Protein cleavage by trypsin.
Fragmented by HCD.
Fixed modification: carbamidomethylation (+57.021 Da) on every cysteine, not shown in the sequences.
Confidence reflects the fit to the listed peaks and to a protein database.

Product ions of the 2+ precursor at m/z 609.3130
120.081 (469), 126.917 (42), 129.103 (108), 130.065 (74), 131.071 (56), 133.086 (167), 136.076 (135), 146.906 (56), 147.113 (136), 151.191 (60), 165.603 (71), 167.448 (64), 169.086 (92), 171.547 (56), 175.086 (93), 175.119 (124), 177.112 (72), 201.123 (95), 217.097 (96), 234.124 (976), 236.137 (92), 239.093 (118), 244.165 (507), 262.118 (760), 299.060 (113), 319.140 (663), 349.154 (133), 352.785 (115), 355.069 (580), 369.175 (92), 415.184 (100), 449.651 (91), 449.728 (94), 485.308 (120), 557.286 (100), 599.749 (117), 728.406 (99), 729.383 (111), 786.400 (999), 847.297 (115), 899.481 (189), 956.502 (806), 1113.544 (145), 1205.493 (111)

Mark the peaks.
147.113 y1
244.165 y2
485.308 y4
729.383 y6
786.400 y7
899.481 y8
956.502 y9
262.118 b2
319.140 b3
129.103 y1-H2O
234.124 a2
415.184 internal IGQ(+0.98)D
120.081 imm F

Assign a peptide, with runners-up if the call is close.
{"NFGIGQ(+0.98)DIQPK": "fairly confident, 95%"}

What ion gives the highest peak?
Assignment for m/z 786.400: y7, i.e. the last 7 residues (GQDIQPK), charge 1+.

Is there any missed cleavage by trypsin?
None present.

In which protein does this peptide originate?
Large ribosomal subunit protein eL8 (RPL7A, P62424), residues 38 to 48.